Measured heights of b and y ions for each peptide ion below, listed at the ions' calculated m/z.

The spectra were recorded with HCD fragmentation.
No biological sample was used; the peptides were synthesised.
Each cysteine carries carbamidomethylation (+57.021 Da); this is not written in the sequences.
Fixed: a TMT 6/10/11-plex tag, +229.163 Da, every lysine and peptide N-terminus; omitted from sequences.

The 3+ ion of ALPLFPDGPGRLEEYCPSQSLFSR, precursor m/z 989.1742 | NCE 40
175.119/210 = y1
262.151/50 = y2
301.207/1000 = b1
409.219/50 = y3
414.291/750 = b2
511.344/90 = b3
522.303/50 = y4
609.336/70 = y5
624.428/320 = b4
675.890/10 = b11^2
737.394/40 = y6
771.497/220 = b5
796.954/20 = b13^2
824.426/30 = y7
861.475/50 = b14^2
886.425/20 = y14^2
914.936/20 = y15^2
921.479/260 = y8
943.006/30 = b15^2
963.462/30 = y16^2
991.973/890 = y17^2
1023.022/40 = b16^2
1040.598/20 = b8
1081.510/120 = y9
1098.013/50 = y19^2
1171.547/20 = y20^2
1228.089/10 = y21^2
1244.573/150 = y10
1276.616/100 = y22^2
1333.158/20 = y23^2
1373.615/100 = y11
1502.658/70 = y12
1615.742/70 = y13

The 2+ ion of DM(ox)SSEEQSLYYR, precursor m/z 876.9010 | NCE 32
175.119/1000 = y1
345.197/1000 = b1
501.246/167 = y3
795.339/167 = b5
829.420/500 = y6
924.382/167 = b6
958.463/333 = y7
1087.505/167 = y8
1174.537/500 = y9
1252.557/167 = b9
1261.570/500 = y10
1408.605/167 = y11

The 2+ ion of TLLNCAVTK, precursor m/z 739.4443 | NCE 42
331.218/1000 = b1
376.276/510 = y1
444.302/850 = b2
477.323/630 = y2
557.386/390 = b3
576.392/270 = y3
647.429/210 = y4
671.429/270 = b4
807.460/140 = y5
831.460/240 = b5
902.497/240 = b6
921.503/170 = y6
1001.565/120 = b7
1034.587/90 = y7
1102.613/30 = b8
1147.671/40 = y8

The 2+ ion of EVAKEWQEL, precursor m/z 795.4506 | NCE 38
132.102/70 = y1
359.213/940 = b1
389.203/20 = y3
443.792/310 = b4^2
458.281/470 = b2
508.313/1000 = b5^2
529.318/320 = b3
575.282/10 = y4
601.353/550 = b6^2
665.382/800 = b7^2
729.903/530 = b8^2
886.576/60 = b4
1015.619/120 = b5
1061.583/120 = y6
1132.620/130 = y7
1201.698/40 = b6
1231.688/110 = y8

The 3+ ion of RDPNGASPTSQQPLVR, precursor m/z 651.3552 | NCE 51
175.119/1000 = y1
193.639/290 = b1^2
194.139/40 = y3^2
251.153/450 = b2^2
274.187/170 = y2
299.679/30 = b3^2
356.701/220 = b4^2
385.211/360 = b5^2
386.271/300 = b1
387.271/150 = y3
420.730/170 = b6^2
464.246/260 = b7^2
501.298/380 = b2
512.772/40 = b8^2
563.296/90 = b9^2
598.351/60 = b3
606.812/40 = b10^2
612.383/80 = y5
712.394/70 = b4
726.384/20 = y14^2
740.441/90 = y6
769.415/180 = b5
827.473/230 = y7
840.453/80 = b6
927.485/50 = b7
928.521/180 = y8
1025.574/90 = y9
1112.606/20 = y10

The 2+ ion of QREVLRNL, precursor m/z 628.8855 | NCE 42
132.102/19 = y1
246.145/56 = y2
358.229/148 = b1
371.724/74 = b4^2
402.246/56 = y3
428.266/74 = b5^2
450.275/37 = y7^2
506.317/481 = b6^2
514.330/74 = b2
515.330/1000 = y4
563.338/204 = b7^2
614.398/111 = y5
643.372/74 = b3
742.441/56 = b4
743.441/74 = y6
855.525/148 = b5

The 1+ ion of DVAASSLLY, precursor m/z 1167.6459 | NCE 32
295.165/10 = y2
345.197/370 = b1
444.266/440 = b2
515.303/740 = b3
586.340/730 = b4
673.372/630 = b5
724.388/60 = y7
760.404/1000 = b6
873.488/910 = b7
986.572/640 = b8

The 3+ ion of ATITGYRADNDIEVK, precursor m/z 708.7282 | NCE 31
301.207/111 = b1
376.276/333 = y1
475.344/222 = y2
589.822/778 = b9^2
604.387/222 = y3
704.357/1000 = b11^2
717.471/444 = y4
825.420/111 = b13^2
946.541/111 = y6

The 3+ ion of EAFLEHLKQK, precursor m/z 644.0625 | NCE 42
359.213/920 = b1
376.276/780 = y1
430.250/890 = b2
478.756/140 = b6^2
487.842/260 = y4^2
504.334/620 = y2
535.298/30 = b7^2
556.371/340 = y5^2
577.318/1000 = b3
620.893/110 = y6^2
677.435/110 = y7^2
690.402/590 = b4
713.927/130 = b8^2
750.969/60 = y8^2
777.956/40 = b9^2
786.487/110 = y9^2
819.445/870 = b5
861.592/220 = y3
956.504/260 = b6
974.676/140 = y4
1069.588/130 = b7
1111.735/70 = y5
1240.778/30 = y6